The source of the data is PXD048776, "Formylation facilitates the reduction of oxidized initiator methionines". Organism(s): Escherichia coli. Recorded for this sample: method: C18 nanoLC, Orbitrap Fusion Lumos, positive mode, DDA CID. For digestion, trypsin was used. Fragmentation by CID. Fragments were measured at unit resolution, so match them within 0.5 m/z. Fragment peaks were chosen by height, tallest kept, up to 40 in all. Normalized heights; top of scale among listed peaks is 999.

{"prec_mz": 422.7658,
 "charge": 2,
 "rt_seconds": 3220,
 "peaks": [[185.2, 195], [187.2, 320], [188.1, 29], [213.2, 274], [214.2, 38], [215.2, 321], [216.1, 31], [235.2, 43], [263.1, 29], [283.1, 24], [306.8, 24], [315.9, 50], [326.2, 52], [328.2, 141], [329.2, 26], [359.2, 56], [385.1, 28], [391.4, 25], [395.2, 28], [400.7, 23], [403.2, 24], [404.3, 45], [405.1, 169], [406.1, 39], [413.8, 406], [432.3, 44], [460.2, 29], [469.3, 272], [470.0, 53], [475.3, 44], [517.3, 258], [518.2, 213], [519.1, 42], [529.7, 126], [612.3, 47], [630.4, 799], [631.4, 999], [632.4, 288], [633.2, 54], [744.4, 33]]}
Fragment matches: y3 at 359.2, y4 at 460.2, y5 at 517.3, y6 at 630.4, b2 at 215.2, b3 at 328.2, b4 at 385.1, y6-H2O at 612.3, a2 at 187.2, precursor-H2O++ at 413.8
Possible sequences:
1. TLLGTALR | good, 95%
Mods: none
Mass error: -0.9 ppm
Protein's organism: Escherichia coli
Neutral mass: 843.517 Da
Residues whose order the peaks leave open: T1-L2, A6-R8